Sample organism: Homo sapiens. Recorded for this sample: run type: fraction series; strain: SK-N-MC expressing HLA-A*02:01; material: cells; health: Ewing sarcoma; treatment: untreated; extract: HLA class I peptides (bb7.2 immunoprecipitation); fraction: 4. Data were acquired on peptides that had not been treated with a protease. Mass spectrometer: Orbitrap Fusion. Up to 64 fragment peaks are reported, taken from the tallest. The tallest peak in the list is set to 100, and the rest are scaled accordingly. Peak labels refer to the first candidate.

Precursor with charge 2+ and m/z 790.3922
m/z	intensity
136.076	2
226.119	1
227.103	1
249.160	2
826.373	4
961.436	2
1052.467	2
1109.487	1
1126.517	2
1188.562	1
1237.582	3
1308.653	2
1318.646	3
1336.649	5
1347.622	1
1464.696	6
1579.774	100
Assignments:
* 826.373 = b6
* 1052.467 = b8
* 1109.487 = b9
* 1237.582 = b10
* 1336.649 = b11
* 1464.696 = b12
* 226.119 = y2-H2O
* 227.103 = y2-NH3
* 1318.646 = b11-H2O
* 249.160 = a2
* 1308.653 = a11
* 1579.774 = p
* 136.076 = Imm-Y
Top candidate: YIYDRDPEGKVQP, probability 0.99
Calculated monoisotopic mass: 1578.7678 Da | Precursor mass error: +1.3 ppm | Bond coverage: 6 of 12 | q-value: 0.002 | From protein: Cysteine-rich protein 2 (CRIP2, P52943) | Measured neutral mass: 1578.770 Da